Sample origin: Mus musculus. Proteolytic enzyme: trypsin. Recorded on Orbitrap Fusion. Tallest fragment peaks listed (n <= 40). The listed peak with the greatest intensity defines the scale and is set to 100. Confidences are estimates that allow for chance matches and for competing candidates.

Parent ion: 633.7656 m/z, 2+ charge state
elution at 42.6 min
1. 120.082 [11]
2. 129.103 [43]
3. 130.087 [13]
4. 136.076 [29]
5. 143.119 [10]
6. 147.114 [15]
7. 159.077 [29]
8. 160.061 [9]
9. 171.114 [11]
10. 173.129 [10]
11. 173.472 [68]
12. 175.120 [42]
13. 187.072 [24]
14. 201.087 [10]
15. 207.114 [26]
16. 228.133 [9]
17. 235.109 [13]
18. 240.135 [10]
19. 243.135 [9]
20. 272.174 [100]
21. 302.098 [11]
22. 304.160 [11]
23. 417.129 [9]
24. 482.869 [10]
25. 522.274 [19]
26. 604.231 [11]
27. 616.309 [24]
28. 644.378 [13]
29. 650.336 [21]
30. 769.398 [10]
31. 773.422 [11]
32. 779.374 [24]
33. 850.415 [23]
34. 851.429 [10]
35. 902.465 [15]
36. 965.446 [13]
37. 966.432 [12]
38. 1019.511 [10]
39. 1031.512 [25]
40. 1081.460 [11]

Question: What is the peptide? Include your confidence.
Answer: DADDAEQAFER - firm, 99%

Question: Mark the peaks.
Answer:
| m/z | ion |
|---|---|
| 120.082 | Imm-F |
| 159.077 | a2 |
| 175.120 | y1 |
| 187.072 | b2 |
| 302.098 | b3 |
| 304.160 | y2 |
| 417.129 | b4 |
| 522.274 | y4 |
| 650.336 | y5 |
| 779.374 | y6 |
| 850.415 | y7 |
| 965.446 | y8 |
Likely co-fragmented peptide: YAEEELEQVR/2 at m/z 633.30, with b2 235.109, y5 644.378, y6 773.422, y7 902.465, y8 1031.512